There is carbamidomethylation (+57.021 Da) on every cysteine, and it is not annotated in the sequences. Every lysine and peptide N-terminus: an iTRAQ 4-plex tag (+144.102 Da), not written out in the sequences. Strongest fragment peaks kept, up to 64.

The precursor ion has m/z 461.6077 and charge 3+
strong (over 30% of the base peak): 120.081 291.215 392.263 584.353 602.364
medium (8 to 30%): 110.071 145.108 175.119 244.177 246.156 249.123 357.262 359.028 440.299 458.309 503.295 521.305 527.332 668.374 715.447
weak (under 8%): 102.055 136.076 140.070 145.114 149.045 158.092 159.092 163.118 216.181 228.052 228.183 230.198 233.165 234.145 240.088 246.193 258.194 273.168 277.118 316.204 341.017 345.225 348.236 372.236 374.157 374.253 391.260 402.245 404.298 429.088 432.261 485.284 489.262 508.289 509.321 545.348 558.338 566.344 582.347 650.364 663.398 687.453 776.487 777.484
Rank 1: VLTSGIFETK, 99%
Mods: only the fixed ones | Backbone bonds with an ion: 8 of 9 | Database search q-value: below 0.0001 | Measured neutral mass: 1381.801 Da
Ion assignments: 102.06 = E immonium; 120.08 = F immonium; 145.11 = whole tag; 216.18 = a1; 244.18 = b1; 249.12 = int FE-CO; 277.12 = int FE; 291.22 = y1; 357.26 = b2; 374.25 = y2-H2O; 392.26 = y2; 440.30 = b3-H2O; 458.31 = b3; 503.30 = y3-H2O; 521.31 = y3; 527.33 = b4-H2O; 584.35 = b5-H2O; 602.36 = b5; 650.36 = y4-H2O; 668.37 = y4; 687.45 = a6; 715.45 = b6

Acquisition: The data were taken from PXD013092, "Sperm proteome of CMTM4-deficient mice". Sample organism: Mus musculus. Sample details: material: sperm; itraq mix: Cmtm4 knockout and wild type. Proteolytic enzyme: trypsin. The mass spectrometer was Q Exactive.